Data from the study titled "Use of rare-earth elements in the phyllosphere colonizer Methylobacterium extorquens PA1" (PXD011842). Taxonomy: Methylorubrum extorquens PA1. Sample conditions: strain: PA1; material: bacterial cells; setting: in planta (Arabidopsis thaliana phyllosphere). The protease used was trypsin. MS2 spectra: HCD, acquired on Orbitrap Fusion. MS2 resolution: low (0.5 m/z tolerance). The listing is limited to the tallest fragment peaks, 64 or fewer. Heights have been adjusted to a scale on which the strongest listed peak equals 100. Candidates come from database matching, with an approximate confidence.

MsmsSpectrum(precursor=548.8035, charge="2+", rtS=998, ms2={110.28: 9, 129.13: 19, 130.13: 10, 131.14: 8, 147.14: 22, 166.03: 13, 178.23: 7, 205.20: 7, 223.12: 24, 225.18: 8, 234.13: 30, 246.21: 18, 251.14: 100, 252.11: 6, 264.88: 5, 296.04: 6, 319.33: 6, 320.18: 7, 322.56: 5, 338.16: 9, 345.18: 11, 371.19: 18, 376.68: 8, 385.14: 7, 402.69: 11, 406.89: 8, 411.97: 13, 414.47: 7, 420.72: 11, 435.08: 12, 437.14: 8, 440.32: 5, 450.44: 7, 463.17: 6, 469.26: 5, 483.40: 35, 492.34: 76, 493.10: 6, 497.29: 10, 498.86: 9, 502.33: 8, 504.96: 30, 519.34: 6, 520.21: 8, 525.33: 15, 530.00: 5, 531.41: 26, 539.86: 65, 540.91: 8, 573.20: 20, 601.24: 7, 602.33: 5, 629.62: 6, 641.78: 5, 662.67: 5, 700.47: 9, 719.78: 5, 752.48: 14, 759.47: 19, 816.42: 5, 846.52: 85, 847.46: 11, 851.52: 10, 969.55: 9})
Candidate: LHSGEEVVVK [99%]
Modifications: none
Explained intensity: 56%
Cleavages seen: 6 of 9
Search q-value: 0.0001
Observed mass: 1095.592 Da
Ion assignments: [(147.14, "y1"), (246.21, "y2"), (345.18, "y3"), (759.47, "y7"), (846.52, "y8"), (492.34, "y9++"), (251.14, "b2"), (338.16, "b3"), (752.48, "b7"), (376.68, "b7++"), (851.52, "b8"), (129.13, "y1-H2O"), (371.19, "y7-H2O++"), (483.40, "y9-H2O++"), (320.18, "b3-H2O"), (223.12, "a2"), (539.86, "precursor-H2O++"), (847.46, "y8 isotope")]